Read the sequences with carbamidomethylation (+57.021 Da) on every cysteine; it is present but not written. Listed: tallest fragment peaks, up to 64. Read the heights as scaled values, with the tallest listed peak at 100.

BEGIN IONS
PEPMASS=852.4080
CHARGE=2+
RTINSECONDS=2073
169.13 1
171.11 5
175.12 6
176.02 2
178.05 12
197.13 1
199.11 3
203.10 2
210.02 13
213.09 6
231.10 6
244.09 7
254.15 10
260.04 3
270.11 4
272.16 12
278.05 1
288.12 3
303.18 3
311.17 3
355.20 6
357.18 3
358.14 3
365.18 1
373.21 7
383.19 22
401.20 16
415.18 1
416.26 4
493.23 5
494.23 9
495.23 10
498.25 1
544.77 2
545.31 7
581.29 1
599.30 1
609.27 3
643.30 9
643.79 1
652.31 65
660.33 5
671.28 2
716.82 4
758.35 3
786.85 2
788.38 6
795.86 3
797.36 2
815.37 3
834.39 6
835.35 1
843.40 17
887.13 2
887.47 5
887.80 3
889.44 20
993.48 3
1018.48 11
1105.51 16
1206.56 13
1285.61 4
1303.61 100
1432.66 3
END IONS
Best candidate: LGTEPTSETQDELQR (prob. 99%)
Formula: C69H114N20O30
Calculated mass: 1702.8010 Da
Error: +0.3 ppm
Matched intensity: 80%
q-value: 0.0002
Source protein: Nuclear valosin-containing protein-like (NVL, O15381)
Taxon: Homo sapiens
Observed mass: 1702.801 Da
Fragment ions: 171.11 (b2); 175.12 (y1); 199.11 (internal-PT); 203.10 (internal-TE-CO); 213.09 (internal-TE-H2O); 231.10 (internal-TE); 244.09 (internal-QD); 254.15 (b3-H2O); 270.11 (internal-GTE-H2O); 272.16 (b3); 288.12 (internal-GTE); 303.18 (y2); 373.21 (a4); 383.19 (b4-H2O); 401.20 (b4); 415.18 (internal-EPTS); 416.26 (y3); 498.25 (b5); 545.31 (y4); 581.29 (b6-H2O); 599.30 (b6); 643.30 (y5-NH3); 643.79 (y11-NH3²⁺); 652.31 (y11²⁺); 660.33 (y5); 716.82 (y12²⁺); 758.35 (y13-H2O²⁺); 786.85 (y14-H2O²⁺); 788.38 (y6); 795.86 (y14²⁺); 797.36 (b8-H2O); 815.37 (b8); 843.40 (precursor-H2O²⁺); 889.44 (y7); 1018.48 (y8); 1105.51 (y9); 1206.56 (y10); 1285.61 (y11-H2O); 1303.61 (y11); 1432.66 (y12)

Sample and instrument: Source species: Homo sapiens. The sample: strain: HEK-293T; material: cells. enzyme=trypsin. Mass spectrometer Q Exactive, fragmentation HCD.